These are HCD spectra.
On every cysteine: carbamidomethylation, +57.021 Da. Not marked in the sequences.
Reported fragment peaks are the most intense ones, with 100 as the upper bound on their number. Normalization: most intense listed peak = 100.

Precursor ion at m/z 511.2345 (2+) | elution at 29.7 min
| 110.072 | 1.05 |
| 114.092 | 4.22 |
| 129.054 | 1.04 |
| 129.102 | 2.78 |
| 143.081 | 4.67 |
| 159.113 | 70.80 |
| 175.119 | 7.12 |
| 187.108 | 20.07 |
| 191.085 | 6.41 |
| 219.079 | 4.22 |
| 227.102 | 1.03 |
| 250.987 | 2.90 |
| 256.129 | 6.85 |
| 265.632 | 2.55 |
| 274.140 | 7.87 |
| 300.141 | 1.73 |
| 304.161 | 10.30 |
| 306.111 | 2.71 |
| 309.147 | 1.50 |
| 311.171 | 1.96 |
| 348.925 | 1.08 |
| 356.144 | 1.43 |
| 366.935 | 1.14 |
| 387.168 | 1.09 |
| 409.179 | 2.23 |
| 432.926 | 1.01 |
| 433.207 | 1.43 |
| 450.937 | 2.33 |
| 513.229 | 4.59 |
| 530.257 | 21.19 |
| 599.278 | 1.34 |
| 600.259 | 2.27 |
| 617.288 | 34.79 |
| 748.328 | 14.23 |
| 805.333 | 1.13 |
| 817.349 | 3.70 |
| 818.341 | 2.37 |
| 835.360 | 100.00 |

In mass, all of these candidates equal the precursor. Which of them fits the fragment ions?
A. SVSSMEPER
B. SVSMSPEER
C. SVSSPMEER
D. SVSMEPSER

B, peptide SVSMSPEER. Tally of matched b and y ions: 8 for A, 11 for B, 7 for C and 8 for D.

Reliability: 0.99
Annotation: y1 (175.119) | y2 (304.161) | y3 (433.207) | y4 (530.257) | y4²⁺ (265.632) | y5 (617.288) | y5²⁺ (309.147) | y6 (748.328) | y7 (835.360) | b2 (187.108) | b3 (274.140) | y4-NH3 (513.229) | y5-H2O (599.278) | y5-NH3 (600.259) | y5-H2O²⁺ (300.141) | y7-H2O (817.349) | y7-NH3 (818.341) | y7-H2O²⁺ (409.179) | b3-H2O (256.129) | b4-H2O (387.168) | a2 (159.113) | internal SM-CO (191.085) | internal SM (219.079) | internal PE (227.102) | internal SMS (306.111) | internal PEE (356.144)